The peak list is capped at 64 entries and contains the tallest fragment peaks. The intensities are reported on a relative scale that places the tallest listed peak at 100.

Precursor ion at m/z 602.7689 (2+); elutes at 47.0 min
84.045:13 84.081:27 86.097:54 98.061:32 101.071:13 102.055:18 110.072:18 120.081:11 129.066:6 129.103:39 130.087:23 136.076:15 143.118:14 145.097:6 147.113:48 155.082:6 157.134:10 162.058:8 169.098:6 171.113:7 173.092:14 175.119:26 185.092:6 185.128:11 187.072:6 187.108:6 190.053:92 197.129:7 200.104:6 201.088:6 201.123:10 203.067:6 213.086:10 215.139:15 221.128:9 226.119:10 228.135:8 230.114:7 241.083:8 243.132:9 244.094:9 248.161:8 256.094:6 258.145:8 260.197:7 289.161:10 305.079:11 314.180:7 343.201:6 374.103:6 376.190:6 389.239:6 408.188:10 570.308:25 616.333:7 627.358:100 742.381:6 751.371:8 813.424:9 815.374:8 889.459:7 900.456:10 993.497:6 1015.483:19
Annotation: y1 175.12; y2 289.16; y5 627.36; y5++ 314.18; y6 742.38; y7 813.42; y8 900.46; y9 1015.48; b1 190.05; b2 305.08; b2-CH4SO 241.08; b3-H2O 374.10; a1 162.06; imm(Q-NH3) 84.05; imm(L/I) 86.10; imm(Q) 101.07
Likeliest peptide: [Acetyl]-M[Oxidation]DSADPQLNR (high)
Elemental formula: C47H77N15O20S | Intensity explained: 41% | Backbone bonds with an ion: 7 of 9 | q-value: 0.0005 | Measured neutral mass: 1203.523 Da | Residues the ladder does not order: P6-L8

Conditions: Species listed for the study: Caenorhabditis elegans and Homo sapiens. Protein digestion was performed with trypsin. Instrument: Q Exactive HF (fragmentation by HCD).